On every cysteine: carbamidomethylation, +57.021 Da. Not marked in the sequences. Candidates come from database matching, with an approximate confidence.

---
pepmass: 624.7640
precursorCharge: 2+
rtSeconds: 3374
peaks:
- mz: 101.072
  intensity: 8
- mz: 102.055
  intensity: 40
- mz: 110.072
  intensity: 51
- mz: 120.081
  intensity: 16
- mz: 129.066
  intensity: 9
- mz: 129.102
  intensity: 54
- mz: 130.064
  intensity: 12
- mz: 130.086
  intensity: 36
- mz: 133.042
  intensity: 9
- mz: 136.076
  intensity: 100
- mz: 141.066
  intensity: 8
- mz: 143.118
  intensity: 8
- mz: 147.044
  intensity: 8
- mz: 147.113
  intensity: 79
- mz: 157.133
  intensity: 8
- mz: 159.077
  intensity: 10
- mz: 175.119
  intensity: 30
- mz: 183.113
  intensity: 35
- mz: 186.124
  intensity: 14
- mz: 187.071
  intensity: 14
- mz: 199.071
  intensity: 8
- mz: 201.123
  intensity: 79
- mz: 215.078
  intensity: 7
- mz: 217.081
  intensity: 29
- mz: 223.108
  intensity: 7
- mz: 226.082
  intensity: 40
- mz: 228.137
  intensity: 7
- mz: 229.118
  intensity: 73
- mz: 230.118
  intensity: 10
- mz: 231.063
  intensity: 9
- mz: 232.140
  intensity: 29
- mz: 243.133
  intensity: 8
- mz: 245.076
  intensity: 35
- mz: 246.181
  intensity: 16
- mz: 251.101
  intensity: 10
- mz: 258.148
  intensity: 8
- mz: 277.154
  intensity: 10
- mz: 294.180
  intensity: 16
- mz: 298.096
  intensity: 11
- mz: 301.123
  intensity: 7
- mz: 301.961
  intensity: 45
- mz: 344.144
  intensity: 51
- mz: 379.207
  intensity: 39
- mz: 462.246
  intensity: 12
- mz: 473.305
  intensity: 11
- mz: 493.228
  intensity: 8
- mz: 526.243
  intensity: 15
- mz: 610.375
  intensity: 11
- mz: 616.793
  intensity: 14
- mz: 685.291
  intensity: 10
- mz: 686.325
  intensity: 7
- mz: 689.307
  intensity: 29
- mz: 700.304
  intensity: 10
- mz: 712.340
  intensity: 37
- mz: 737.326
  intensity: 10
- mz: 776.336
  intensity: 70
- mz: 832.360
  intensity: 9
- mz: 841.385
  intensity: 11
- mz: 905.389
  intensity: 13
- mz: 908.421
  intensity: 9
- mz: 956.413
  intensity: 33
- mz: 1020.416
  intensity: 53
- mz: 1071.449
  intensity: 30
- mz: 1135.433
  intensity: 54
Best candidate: LDDESYM(+15.99)FGR, very strong
Mods: oxidation on M7; Error: +0.5 ppm; Backbone bonds with an ion: 9 of 9; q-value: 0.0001; Precursor neutral mass: 1247.513 Da
Peak labels: 175.119 y1; 232.140 y2; 379.207 y3; 526.243 y4; 689.307 y5; 776.336 y6; 905.389 y7; 1020.416 y8; 1135.433 y9; 229.118 b2; 344.144 b3; 462.246 y4-64; 712.340 y6-64; 841.385 y7-64; 956.413 y8-64; 201.123 a2; 199.071 int. ES-18; 217.081 int. ES; 223.108 int. SY-28; 231.063 int. DD; 245.076 int. DE; 251.101 int. SY; 102.055 Imm-E; 120.081 Imm-F; 136.076 Imm-Y

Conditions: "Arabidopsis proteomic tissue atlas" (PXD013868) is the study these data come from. The sample is from Arabidopsis thaliana. Digested with trypsin. Data were collected with HCD fragmentation on Q Exactive HF.